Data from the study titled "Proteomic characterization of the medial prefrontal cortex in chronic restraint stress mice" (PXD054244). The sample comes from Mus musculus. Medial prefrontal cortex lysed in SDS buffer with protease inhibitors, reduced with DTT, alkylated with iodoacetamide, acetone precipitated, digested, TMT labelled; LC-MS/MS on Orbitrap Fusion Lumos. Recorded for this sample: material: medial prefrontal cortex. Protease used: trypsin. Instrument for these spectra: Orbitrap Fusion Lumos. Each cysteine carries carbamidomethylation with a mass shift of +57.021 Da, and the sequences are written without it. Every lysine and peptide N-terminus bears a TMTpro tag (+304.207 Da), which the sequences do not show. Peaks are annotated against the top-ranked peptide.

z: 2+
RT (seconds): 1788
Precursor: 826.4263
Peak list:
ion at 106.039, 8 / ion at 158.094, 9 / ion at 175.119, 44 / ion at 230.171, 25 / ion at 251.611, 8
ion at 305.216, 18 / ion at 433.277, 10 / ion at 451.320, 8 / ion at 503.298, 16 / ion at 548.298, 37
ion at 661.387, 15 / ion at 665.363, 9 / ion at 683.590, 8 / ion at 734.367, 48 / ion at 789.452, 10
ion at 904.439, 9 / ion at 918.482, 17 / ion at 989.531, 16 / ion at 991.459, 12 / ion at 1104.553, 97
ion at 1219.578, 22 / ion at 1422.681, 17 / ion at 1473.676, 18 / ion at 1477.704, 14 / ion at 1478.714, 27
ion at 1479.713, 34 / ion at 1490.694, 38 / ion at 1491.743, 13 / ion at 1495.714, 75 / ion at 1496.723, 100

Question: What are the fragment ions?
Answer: 175.119 y1; 503.298 y4; 734.367 y6; 991.459 y8; 1104.553 y9; 1219.578 y10; 433.277 b1; 548.298 b2; 661.387 b3; 789.452 b4; 918.482 b5; 989.531 b6; 1477.704 b10; 158.094 y1-NH3; 305.216 tag ion

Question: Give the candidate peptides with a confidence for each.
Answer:
1. QDLQEACSQLR 99%

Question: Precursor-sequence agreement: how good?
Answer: The error is +3.7 ppm relative to the theoretical m/z of 826.4233.

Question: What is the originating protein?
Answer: Membrane associated guanylate kinase-like protein (Mpp3, Q6XE40), residues 556 to 566.

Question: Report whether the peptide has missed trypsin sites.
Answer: There are none.

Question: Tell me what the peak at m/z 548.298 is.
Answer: m/z 548.298 is assigned as b2, that is, the first 2 residues (QD), charge 1+.